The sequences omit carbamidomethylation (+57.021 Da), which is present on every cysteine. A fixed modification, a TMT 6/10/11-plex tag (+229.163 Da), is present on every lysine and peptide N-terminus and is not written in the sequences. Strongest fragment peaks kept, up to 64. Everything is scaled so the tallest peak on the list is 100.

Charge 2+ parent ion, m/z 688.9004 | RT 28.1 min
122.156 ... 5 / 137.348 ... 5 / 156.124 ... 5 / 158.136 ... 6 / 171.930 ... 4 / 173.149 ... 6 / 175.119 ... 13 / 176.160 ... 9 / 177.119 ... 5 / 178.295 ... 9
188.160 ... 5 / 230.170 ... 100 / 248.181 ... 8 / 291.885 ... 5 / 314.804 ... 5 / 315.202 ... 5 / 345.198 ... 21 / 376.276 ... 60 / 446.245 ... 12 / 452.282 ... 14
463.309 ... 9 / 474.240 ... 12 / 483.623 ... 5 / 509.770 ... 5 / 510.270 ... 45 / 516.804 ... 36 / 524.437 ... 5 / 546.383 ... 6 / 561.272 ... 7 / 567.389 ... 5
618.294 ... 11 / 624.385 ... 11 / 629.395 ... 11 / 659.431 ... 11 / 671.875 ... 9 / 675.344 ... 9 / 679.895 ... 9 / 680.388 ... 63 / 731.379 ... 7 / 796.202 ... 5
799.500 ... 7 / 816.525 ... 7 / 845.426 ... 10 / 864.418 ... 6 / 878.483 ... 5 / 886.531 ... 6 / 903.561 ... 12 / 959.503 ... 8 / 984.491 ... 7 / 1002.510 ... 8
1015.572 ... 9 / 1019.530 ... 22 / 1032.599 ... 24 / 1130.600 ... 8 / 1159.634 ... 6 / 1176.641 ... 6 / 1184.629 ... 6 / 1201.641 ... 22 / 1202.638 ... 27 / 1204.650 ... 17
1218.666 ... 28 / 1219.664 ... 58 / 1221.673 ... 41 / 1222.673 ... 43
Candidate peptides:
1. DESGLNRK	very high
Modified residues: only the fixed ones
Molecular formula: C52[13C]8H103N15[15N]2O19
Calculated monoisotopic mass: 1375.7825 Da
Mass error: +2.7 ppm
Explained intensity: 46%
Residues whose order the peaks leave open: none
Peak labels: {"230.170": "whole tag", "680.388": "precursor-NH3++", "376.276": "y1", "516.804": "y7++", "1032.599": "y7", "345.198": "b1", "452.282": "y6++", "903.561": "y6", "446.245": "a2", "474.240": "b2", "618.294": "b4", "629.395": "y3-NH3", "845.426": "b6", "679.895": "precursor-H2O++", "1015.572": "y7-NH3", "561.272": "b3", "799.500": "y5-NH3", "731.379": "b5", "984.491": "b7-NH3", "816.525": "y5", "886.531": "y6-NH3"}

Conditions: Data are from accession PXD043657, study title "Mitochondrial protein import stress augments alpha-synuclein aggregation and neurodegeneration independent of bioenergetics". The sample was sourced from Mus musculus. Triton X-100 insoluble spinal cord fraction, EasyPep trypsin/Lys-C digestion, TMT labelling, pooled, high-pH reversed-phase fractionation into 8 fractions, 135 min nanoLC gradient, Orbitrap Fusion Lumos, MS2 at 50k resolution. Sample conditions: material: spinal cord, Triton X-100 insoluble fraction; extract: 0.5% Triton X-100 insoluble fraction. Protease used: trypsin. Analysis was carried out on Orbitrap Fusion Lumos.